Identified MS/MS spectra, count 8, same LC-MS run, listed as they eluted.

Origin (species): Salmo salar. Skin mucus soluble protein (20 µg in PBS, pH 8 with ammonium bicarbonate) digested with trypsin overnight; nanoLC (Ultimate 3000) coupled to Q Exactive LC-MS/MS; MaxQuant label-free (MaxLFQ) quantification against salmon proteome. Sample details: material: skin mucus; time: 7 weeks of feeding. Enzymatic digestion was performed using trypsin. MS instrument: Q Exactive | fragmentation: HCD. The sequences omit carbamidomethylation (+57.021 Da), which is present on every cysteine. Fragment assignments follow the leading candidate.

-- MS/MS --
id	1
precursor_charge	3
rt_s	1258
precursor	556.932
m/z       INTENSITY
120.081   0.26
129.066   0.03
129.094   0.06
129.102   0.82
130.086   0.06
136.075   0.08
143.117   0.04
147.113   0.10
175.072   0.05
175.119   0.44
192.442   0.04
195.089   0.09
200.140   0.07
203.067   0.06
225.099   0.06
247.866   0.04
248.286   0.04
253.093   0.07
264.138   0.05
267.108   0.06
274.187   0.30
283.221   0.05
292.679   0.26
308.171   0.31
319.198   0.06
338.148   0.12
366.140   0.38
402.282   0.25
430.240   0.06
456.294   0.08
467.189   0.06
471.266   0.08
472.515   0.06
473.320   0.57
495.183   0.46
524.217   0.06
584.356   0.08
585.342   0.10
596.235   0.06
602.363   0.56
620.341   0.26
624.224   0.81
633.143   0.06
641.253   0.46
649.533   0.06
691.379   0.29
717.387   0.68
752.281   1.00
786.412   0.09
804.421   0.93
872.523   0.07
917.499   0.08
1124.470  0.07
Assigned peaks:
- int SD-CO, 175.072
- y(1), 175.119
- int AK, 200.140
- int SD, 203.067
- int DH-CO, 225.099
- int DH, 253.093
- int HE, 267.108
- y(2), 274.187
- y(5)-H2O++, 292.679
- a(3), 338.148
- b(3), 366.140
- y(3), 402.282
- y(4)-NH3, 456.294
- a(4), 467.189
- y(4), 473.320
- b(4), 495.183
- y(5)-H2O, 584.356
- a(5), 596.235
- y(5), 602.363
- b(5), 624.224
- y(6), 717.387
- b(6), 752.281
- y(7)-H2O, 786.412
- y(7), 804.421
- y(8), 917.499
Hits:
1) (ac)-ADHEEQLSDEAKVR - high, 99%
Explained intensity: 67%
Residues the ladder does not order: A1-H3

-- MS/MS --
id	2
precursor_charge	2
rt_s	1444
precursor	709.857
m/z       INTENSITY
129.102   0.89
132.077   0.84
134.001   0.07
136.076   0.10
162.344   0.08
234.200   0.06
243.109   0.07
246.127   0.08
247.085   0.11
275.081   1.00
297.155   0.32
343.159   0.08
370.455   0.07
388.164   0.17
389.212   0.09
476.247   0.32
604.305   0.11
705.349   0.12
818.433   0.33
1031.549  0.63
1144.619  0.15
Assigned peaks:
- y(1)-H2O, 129.102
- int NQ, 243.109
- a(2), 247.085
- b(2), 275.081
- b(3), 388.164
- y(3), 389.212
- y(4), 476.247
- y(5), 604.305
- y(6), 705.349
- y(7), 818.433
- y(10), 1031.549
- y(11), 1144.619
Hits:
1) NCIGGVLTQSNQK - high, 99%
Explained intensity: 70%
Residues the ladder does not order: N1-C2, G4-V6, N11-K13

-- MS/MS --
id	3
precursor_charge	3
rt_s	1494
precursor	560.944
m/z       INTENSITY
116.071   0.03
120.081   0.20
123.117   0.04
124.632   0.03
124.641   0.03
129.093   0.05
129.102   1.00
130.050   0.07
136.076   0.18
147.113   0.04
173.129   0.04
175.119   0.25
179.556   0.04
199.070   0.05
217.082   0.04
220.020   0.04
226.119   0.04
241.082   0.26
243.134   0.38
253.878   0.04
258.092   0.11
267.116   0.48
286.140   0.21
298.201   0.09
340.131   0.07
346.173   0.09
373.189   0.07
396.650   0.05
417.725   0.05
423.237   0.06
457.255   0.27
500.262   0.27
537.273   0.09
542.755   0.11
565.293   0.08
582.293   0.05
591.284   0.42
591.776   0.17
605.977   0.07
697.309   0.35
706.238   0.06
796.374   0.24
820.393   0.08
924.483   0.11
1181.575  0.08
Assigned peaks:
- immonium F, 120.081
- b(1), 130.050
- y(1), 175.119
- b(2)-H2O, 241.082
- y(3), 423.237
- b(4), 500.262
- y(4), 537.273
- y(8)++, 542.755
- y(9)++, 591.284
- y(5), 697.309
- y(6), 796.374
- y(7), 924.483
- y(9), 1181.575
Hits:
1) (ac)-SELKPCKVCNFTR - high, 99%
Explained intensity: 38%
Residues the ladder does not order: E2-K4, F11-T12

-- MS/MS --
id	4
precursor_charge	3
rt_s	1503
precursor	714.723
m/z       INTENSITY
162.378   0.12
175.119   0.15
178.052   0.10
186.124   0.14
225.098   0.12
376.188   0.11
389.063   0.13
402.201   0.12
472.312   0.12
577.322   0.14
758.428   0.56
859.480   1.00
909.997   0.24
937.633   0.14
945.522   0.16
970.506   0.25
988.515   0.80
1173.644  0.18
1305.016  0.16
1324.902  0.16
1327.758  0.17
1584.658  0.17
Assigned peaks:
- y(1), 175.119
- int GK, 186.124
- int SH, 225.098
- int EFV, 376.188
- y(6), 758.428
- y(7), 859.480
- y(16)++, 909.997
- y(8)-H2O, 970.506
- y(8), 988.515
- y(10), 1173.644
Hits:
1) VSHKEFVAAGKETGLQVWR - fairly high, 90%
Explained intensity: 68%
Residues the ladder does not order: V1-H3, K4-A9, G10-K11, G14-W18

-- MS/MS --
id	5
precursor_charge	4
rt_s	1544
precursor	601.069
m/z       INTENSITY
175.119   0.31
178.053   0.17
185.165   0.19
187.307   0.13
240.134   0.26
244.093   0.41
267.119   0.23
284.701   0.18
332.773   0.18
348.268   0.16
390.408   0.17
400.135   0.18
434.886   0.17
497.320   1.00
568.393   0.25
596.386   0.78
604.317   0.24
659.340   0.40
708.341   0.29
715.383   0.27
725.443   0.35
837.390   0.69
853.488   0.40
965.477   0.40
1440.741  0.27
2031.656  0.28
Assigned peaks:
- y(1), 175.119
- int DQ, 244.093
- b(4), 497.320
- a(5), 568.393
- b(5), 596.386
- y(5), 708.341
- y(6), 837.390
- b(7), 853.488
- y(7), 965.477
Hits:
1) VRQLVEQVDQIQKEQNYQR - fairly high, 90%
Explained intensity: 54%
Residues the ladder does not order: V1-L4, E6-Q7, V8-Q12, Q15-Q18

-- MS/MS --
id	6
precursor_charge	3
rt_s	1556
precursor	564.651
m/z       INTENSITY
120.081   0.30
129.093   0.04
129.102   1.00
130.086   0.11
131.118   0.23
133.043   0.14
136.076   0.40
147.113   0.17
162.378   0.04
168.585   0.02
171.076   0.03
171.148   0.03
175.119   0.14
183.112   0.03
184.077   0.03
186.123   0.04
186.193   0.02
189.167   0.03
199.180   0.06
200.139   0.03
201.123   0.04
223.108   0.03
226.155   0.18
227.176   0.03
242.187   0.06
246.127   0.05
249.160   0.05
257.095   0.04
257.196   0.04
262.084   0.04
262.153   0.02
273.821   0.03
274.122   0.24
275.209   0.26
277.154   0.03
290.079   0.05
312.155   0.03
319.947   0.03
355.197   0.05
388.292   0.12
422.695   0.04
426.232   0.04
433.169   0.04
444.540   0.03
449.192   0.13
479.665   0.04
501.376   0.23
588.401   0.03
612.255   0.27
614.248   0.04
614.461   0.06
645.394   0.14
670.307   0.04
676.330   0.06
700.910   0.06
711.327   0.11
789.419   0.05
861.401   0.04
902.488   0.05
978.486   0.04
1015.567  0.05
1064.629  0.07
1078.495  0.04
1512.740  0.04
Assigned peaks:
- y(1)-H2O, 129.102
- y(1)-NH3, 130.086
- immonium C(cam), 133.043
- immonium Y, 136.076
- y(1), 147.113
- a(2), 246.127
- y(2)-H2O, 257.196
- b(2), 274.122
- y(2), 275.209
- int EPK, 355.197
- y(3), 388.292
- int PKEA, 426.232
- y(4), 501.376
- y(5), 614.461
- y(11)++, 645.394
- int PKEASY, 676.330
- y(12)-H2O++, 700.910
- y(9), 1064.629
- b(9), 1078.495
Hits:
1) LCEPKEASYILIKK - high, 99%
Explained intensity: 54%
Residues the ladder does not order: L1-C2, P4-K5, E6-Y9

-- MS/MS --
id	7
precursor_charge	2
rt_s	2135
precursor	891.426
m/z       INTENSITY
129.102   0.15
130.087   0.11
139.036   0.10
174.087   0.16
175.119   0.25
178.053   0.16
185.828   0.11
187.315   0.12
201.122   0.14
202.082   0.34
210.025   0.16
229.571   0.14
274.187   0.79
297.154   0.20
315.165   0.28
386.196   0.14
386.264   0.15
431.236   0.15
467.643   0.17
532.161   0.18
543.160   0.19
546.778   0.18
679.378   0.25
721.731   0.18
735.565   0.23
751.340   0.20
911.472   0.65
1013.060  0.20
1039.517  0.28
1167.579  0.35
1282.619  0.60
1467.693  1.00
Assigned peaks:
- a(2), 174.087
- y(1), 175.119
- int SI, 201.122
- b(2), 202.082
- y(2), 274.187
- b(3)-H2O, 297.154
- b(3), 315.165
- y(3)-NH3, 386.196
- y(5), 679.378
- y(7), 911.472
- y(8), 1039.517
- y(9), 1167.579
- y(10), 1282.619
- y(12), 1467.693
Hits:
1) NSIGQDQQTMYLEVR - high, 99%
Explained intensity: 65%
Residues the ladder does not order: N1-S2, G4-Q5, T9-M10, Y11-E13

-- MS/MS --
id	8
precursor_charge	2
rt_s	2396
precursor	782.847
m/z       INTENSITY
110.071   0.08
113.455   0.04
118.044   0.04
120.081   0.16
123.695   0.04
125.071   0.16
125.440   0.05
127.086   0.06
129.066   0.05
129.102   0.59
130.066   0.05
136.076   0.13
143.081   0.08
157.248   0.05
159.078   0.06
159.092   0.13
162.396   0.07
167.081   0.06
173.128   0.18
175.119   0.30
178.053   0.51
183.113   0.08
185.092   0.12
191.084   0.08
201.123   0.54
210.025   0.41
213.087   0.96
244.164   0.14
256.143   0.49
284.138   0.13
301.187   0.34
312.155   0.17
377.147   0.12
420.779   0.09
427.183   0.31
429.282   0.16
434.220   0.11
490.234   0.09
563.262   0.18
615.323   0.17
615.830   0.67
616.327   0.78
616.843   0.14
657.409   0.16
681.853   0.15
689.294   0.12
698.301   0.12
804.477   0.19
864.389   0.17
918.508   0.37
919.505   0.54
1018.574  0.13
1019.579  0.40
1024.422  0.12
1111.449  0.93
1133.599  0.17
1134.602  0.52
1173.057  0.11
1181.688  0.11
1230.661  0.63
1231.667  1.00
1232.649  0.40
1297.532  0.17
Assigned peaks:
- immonium W, 159.092
- y(1), 175.119
- y(3), 434.220
- y(4), 563.262
- y(7), 864.389
- y(8), 1024.422
- y(9), 1111.449
- y(10), 1297.532
Hits:
1) GLPWSCSVDEMQR - fairly high, 90%
Explained intensity: 13%
Residues the ladder does not order: G1-P3, S7-D9, M11-Q12